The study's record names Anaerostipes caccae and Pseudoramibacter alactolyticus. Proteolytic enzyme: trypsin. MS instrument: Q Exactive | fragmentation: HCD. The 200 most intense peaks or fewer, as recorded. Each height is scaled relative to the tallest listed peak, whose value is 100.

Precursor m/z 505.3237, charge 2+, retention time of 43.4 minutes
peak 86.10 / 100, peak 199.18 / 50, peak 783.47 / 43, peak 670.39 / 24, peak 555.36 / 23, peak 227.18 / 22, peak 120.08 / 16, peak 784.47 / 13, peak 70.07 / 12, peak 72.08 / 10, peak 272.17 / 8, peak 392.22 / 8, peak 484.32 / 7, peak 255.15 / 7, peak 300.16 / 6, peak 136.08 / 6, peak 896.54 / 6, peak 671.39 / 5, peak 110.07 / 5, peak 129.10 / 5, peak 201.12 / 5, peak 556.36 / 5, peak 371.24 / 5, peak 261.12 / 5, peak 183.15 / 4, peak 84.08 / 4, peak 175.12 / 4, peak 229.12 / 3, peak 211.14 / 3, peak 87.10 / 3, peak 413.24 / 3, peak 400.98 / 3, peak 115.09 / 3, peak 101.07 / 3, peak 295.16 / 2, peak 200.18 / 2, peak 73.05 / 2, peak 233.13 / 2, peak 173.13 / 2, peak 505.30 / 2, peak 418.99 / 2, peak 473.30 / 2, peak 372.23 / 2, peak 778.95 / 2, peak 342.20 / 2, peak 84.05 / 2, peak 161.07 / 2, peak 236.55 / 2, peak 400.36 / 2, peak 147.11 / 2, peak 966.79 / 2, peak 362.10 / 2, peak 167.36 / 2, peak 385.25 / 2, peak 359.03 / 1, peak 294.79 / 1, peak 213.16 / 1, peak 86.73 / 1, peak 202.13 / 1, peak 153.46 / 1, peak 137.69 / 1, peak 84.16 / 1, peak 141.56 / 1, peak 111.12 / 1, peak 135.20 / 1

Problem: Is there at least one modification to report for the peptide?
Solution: No, none to report.

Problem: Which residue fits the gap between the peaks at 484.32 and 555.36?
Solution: The observed gap, 71.04, agrees with the residue mass of alanine (A), 71.04.

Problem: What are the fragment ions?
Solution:
y(1)+ +R: 175.12
y(2)+ +P: 272.17
y(3)+ +V: 371.24
y(4)+ +L: 484.32
y(5)+ +A: 555.36
y(6)+ +D: 670.39
y(7)+ +L: 783.47
y(8)+ +I: 896.54
b(2)+ +II: 227.18
y(2)-NH3+: 255.15
a(2)+: 199.18
LD-CO internal: 201.12
LV internal: 213.16
LD internal: 229.12
LDA internal: 300.16
ILDA internal: 413.24
immonium P: 70.07
immonium V: 72.08
immonium L/I: 86.10
immonium L/I 13C: 87.10
a(2)+ 13C: 200.18
LD-CO internal 13C: 202.13
y(5)+ 13C: 556.36
y(6)+ 13C: 671.39
y(7)+ 13C: 784.47

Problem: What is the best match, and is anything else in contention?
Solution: IILDALVPR - 0.99

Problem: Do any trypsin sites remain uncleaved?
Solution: No missed sites.

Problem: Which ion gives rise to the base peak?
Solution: Peak at m/z 86.10, assigned immonium L/I: the immonium ion of leucine or isoleucine.

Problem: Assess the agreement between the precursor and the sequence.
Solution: Theoretical m/z = 505.3239, thus error = -0.3 ppm.